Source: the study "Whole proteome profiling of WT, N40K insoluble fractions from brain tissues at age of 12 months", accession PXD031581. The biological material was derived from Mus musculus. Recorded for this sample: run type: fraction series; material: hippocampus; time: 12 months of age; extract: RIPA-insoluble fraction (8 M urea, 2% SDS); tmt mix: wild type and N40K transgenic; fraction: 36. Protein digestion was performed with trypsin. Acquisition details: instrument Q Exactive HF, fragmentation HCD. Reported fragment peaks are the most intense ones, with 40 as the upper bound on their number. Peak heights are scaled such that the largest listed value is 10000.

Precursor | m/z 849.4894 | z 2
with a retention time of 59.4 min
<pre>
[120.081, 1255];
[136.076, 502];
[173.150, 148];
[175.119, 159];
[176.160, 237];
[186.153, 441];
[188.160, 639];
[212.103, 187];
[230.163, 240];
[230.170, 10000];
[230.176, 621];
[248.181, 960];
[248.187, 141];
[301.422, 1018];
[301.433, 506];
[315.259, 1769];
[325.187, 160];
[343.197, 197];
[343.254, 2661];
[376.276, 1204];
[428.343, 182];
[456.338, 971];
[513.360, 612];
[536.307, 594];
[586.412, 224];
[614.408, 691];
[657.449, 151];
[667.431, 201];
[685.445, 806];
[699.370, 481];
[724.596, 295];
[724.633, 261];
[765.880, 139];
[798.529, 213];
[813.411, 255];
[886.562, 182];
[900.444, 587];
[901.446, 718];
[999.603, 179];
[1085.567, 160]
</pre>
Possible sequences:
#1 (+229.16)-ILGTAISNYC(+57.02)K(+229.16) 99%
Mods: a TMT 6/10/11-plex tag on the N-terminus, carbamidomethylation on C10 and a TMT 6/10/11-plex tag on K11; Matched intensity: 73%; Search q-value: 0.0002; Protein's organism: Mus musculus; Measured neutral mass: 1696.964 Da
Annotation: 136.076 = Y immonium, 230.170 = whole tag, 315.259 = a1+, 343.197 = internal LGTA, 343.254 = b1+, 376.276 = y1+, 428.343 = a2+, 456.338 = b2+, 513.360 = b3+, 536.307 = y2+, 586.412 = a4+, 614.408 = b4+, 657.449 = a5+, 667.431 = b5-H2O+, 685.445 = b5+, 699.370 = y3+, 798.529 = b6+, 813.411 = y4+, 900.444 = y5+, 999.603 = b8+